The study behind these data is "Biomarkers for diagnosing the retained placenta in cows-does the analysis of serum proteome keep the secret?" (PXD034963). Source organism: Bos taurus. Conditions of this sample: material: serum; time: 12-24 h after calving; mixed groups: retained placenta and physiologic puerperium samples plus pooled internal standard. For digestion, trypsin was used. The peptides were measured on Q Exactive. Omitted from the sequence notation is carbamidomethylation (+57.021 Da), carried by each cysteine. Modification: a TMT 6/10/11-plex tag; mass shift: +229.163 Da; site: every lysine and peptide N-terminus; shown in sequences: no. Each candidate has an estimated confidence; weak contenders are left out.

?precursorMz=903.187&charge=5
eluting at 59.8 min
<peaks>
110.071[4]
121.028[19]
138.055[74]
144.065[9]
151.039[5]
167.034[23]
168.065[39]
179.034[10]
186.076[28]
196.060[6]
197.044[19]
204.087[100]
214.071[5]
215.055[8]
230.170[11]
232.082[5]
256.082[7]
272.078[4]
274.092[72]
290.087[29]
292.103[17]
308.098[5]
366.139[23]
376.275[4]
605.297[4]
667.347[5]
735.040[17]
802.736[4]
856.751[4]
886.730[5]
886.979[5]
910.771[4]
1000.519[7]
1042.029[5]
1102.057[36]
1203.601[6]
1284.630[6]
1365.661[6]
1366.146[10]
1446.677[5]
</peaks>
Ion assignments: no ion series assigned
Candidate peptides: unidentified
Precursor neutral mass: 4510.899 Da